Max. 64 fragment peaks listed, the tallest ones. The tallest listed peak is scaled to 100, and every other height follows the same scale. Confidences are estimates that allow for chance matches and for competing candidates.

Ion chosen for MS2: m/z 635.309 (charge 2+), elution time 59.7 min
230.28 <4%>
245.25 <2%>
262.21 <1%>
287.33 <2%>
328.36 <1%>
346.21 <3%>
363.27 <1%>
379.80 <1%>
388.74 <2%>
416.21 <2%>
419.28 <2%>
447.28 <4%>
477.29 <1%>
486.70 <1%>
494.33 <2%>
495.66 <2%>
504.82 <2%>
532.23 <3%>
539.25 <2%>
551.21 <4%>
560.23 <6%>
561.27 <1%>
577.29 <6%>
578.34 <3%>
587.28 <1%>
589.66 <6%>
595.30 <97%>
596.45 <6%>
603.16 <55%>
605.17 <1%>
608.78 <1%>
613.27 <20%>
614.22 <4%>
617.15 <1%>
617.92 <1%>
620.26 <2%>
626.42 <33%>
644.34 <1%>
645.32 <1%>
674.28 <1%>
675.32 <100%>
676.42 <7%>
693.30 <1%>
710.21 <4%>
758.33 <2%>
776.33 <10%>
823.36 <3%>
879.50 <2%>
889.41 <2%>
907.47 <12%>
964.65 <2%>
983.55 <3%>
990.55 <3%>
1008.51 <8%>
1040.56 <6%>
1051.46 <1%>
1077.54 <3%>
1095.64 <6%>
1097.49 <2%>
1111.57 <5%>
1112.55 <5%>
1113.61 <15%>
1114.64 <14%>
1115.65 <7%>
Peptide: [+229.1629]-GC[+57.0215]LDTMTSR
Confidence: confident
Mods: a TMT 6/10/11-plex tag on the N-terminus and carbamidomethylation on C2
Elemental formula: C47[13C]4H89N14[15N]O18S2
Monoisotopic mass: 1268.6056 Da
Cleavages seen: 8 of 8
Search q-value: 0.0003
Taxon: Paratrimastix pyriformis
Observed mass: 1268.603 Da
Residues whose order the peaks leave open: none
Fragment matches:
mz,ion
595.30,y5
710.21,y6
823.36,y7
983.55,y8
447.28,b2
560.23,b3
675.32,b4
776.33,b5
907.47,b6
1008.51,b7
1095.64,b8
346.21,y3-17
577.29,y5-18
758.33,b5-18
990.55,b7-18
1077.54,b8-18
532.23,a3
626.42,parent-18^2
561.27,b3 isotope
596.45,y5 isotope
676.42,b4 isotope

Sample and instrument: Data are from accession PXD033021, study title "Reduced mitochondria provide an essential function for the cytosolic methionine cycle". The specimen is from Paratrimastix pyriformis. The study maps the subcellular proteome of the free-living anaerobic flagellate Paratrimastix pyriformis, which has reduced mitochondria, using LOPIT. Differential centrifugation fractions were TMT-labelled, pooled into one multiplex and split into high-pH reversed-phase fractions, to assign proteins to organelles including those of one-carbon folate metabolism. Conditions of this sample: material: cells; tmt channels: differential centrifugation subcellular fractions (LOPIT). Digestion enzyme: trypsin. Measured on Orbitrap Fusion (CID). Fragment masses are of low resolution, good to about 0.5 m/z.